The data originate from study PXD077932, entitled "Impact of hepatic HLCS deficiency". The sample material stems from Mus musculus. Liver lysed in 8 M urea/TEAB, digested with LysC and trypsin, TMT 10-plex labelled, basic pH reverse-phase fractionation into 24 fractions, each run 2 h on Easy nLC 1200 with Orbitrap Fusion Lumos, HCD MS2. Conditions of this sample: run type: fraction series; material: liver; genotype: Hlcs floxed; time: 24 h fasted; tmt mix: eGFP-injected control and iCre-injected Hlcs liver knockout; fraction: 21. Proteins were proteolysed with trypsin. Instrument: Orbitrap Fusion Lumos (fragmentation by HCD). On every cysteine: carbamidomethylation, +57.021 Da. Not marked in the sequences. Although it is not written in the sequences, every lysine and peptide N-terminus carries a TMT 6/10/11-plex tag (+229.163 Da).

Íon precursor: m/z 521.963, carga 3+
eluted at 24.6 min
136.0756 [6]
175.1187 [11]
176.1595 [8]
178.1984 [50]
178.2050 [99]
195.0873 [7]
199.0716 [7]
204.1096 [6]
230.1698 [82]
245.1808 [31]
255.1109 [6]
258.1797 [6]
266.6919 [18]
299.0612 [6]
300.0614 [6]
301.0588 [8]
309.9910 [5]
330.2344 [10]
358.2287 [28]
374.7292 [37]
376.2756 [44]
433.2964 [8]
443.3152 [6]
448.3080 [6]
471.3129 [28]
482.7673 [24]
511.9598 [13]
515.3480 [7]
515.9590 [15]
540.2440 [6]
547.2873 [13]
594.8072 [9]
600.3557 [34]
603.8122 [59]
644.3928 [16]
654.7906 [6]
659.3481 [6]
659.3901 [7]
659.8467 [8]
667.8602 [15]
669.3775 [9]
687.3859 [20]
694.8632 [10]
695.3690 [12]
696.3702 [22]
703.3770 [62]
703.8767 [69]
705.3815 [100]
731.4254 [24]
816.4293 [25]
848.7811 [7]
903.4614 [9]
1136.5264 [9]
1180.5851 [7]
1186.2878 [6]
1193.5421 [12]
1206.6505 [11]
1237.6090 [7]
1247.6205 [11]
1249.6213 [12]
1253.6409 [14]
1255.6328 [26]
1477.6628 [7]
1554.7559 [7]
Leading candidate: QIESESERK (99%)
PTMs: only the fixed ones; Measured neutral mass: 1562.867 Da; Residues whose order the peaks leave open: none
Explained peaks:
tag ion	230.1698
y(1)	376.2756
y(4)(2+)	374.7292
b(3)	600.3557
b(1)	358.2287
b(2)	471.3129
b(5)	816.4293
y(4)-NH3	731.4254
y(6)(2+)	482.7673
b(4)	687.3859
y(2)(2+)	266.6919
y(3)-NH3	644.3928
p-H2O(3+)	515.9590
y(7)(2+)	547.2873
y(8)	1206.6505
a(1)	330.2344
b(4)-H2O	669.3775
b(6)	903.4614
b(8)(2+)	594.8072
y(2)-NH3	515.3480
a(4)	659.3901
y(2)-NH3(2+)	258.1797
a(2)	443.3152